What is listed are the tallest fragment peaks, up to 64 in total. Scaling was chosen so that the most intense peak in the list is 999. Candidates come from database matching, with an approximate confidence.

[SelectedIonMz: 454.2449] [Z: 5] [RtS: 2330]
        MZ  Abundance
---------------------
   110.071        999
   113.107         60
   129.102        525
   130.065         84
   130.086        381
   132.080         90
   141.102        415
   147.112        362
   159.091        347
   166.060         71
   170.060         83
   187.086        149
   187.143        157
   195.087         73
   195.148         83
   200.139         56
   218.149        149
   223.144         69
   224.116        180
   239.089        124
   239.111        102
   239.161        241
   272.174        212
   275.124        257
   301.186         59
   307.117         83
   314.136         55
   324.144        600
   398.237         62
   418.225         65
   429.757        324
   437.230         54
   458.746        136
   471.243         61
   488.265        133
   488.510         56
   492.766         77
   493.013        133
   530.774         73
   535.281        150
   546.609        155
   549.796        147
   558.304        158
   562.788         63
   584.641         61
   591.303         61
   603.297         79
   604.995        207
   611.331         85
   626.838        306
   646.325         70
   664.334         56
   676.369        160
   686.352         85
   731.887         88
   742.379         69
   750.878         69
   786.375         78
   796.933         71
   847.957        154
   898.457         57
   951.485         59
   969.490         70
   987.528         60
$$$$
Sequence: LWHHTLQVHQELREELAK
ID confidence: 99%
Modified residues: none; Molecular formula: C102H159N31O28; Monoisotopic mass: 2266.1971 Da; Intensity explained: 57%; From protein: tRNA-dihydrouridine(16/17) synthase [NAD(P)(+)]-like (DUS1L, Q6P1R4); Stretches of unproven order: L1-H3, H4-T5, L6-Q7, L12-E15
Peaks accounted for:
m/z 110.071: imm(H)
m/z 129.102: y_1-H2O
m/z 130.086: y_1-NH3
m/z 147.112: y_1
m/z 159.091: imm(W)
m/z 200.139: y_2-H2O
m/z 218.149: y_2
m/z 272.174: a_2
m/z 275.124: int. HH
m/z 324.144: int. WH
m/z 418.225: y_10+++
m/z 429.757: y_7++
m/z 437.230: b_3
m/z 458.746: b_7++
m/z 549.796: y_9-NH3++
m/z 558.304: y_9++
m/z 626.838: y_10++
m/z 646.325: b_15+++
m/z 676.369: y_11++
m/z 731.887: y_12-NH3++
m/z 796.933: y_13++
m/z 898.457: b_7-H2O
m/z 987.528: y_8

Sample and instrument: Organism of origin: Homo sapiens. The enzyme used for digestion was trypsin. How were the ions fragmented? By HCD.